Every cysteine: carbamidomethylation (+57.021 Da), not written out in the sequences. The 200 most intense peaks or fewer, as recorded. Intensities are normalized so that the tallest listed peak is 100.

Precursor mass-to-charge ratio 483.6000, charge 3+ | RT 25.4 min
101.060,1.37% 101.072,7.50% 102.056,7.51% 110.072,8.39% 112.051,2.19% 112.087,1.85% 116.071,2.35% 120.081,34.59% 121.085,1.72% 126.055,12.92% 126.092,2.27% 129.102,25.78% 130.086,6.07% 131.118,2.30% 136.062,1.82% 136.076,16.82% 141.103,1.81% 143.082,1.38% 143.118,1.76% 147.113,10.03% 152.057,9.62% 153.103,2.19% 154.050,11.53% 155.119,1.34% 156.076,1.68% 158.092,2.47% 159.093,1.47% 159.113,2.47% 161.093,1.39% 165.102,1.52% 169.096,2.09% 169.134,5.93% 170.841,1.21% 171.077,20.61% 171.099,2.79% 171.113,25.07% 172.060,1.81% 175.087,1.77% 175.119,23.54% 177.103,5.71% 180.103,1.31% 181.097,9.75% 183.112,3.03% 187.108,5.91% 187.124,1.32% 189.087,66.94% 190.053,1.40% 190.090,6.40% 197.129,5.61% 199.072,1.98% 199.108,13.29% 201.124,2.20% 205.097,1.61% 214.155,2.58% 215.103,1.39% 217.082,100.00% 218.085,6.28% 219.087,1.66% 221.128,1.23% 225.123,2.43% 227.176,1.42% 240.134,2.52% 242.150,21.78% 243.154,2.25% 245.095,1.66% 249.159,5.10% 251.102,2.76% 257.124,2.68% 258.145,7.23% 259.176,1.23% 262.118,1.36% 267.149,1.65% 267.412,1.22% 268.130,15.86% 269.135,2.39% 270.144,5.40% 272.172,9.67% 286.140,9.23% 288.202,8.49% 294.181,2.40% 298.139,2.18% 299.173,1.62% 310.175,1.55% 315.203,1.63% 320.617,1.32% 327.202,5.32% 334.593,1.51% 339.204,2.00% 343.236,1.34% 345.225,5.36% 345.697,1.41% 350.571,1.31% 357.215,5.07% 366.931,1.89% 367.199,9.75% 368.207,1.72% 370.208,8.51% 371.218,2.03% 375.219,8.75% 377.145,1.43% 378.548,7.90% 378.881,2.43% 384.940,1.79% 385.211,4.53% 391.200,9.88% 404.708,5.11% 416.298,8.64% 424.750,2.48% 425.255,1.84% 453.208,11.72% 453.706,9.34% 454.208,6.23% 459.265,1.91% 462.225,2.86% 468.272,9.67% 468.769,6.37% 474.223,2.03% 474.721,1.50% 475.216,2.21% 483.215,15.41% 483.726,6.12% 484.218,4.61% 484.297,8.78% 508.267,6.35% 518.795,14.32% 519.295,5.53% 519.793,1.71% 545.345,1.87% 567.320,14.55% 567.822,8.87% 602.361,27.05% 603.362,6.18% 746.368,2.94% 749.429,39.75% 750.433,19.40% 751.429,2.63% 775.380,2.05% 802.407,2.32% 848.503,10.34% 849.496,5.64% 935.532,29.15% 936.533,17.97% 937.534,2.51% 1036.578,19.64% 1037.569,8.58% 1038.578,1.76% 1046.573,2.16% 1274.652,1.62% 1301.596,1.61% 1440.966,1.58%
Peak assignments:
- 175.119: y1 +R
- 288.202: y2 +L
- 416.298: y3 +K
- 545.345: y4 +E
- 602.361: y5 +G
- 749.429: y6 +F
- 375.219: y6 2+
- 848.503: y7 +V
- 424.750: y7 2+
- 935.532: y8 +S
- 468.272: y8 2+
- 1036.578: y9 +T
- 518.795: y9 2+
- 567.320: y10 2+ +P
- 378.548: y10 3+
- 217.082: b2 +SE
- 1274.652: b12
- 158.092: y1-NH3
- 459.265: y8-H2O 2+
- 199.072: b2-H2O
- 298.139: b3-H2O
- 189.087: a2
- 159.113: internal SV-CO
- 169.096: internal SV-H2O
- 169.134: internal VP-CO
- 171.113: internal PT-CO
- 177.103: internal FG-CO
- 181.097: internal PT-H2O
- 187.108: internal SV
- 197.129: internal VP
- 199.108: internal PT
- 205.097: internal FG
- 240.134: internal EK-H2O
- 258.145: internal EK
- 268.130: internal PTS-H2O
- 286.140: internal PTS
- 385.211: internal VPTS
- 391.200: internal SVFG
- 102.056: Imm-E
- 112.087: Imm-R-NH3
- 120.081: Imm-F
- 121.085: Imm-F isotope
- 190.090: a2 isotope
- 218.085: b2 isotope
- 219.087: b2 2nd isotope
- 269.135: internal PTS-H2O isotope
- 378.881: y10 3+ isotope
- 425.255: y7 2+ isotope
- 468.769: y8 2+ isotope
- 519.295: y9 2+ isotope
- 519.793: y9 2+ 2nd isotope
- 567.822: y10 2+ isotope
- 603.362: y5 isotope
- 750.433: y6 isotope
- 751.429: y6 2nd isotope
- 936.533: y8 isotope
- 937.534: y8 2nd isotope
Proposed sequence: SEVPTSVFGEKLR (confidence 90%)
Molecular formula: C64H105N17O21; Theoretical neutral mass: 1447.7671 Da; Precursor mass error: +7.6 ppm; Species: Homo sapiens; Order not fixed by the main ion series: S1-E2

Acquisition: The sample is from Homo sapiens. Sample conditions: material: lung tissue; clinical group: lung squamous cell carcinoma tumor; method: label-free LC-MS/MS, Q Exactive, basic reversed-phase fractionation; fraction: bRPLC fraction 04. MS2 fragmentation method: HCD.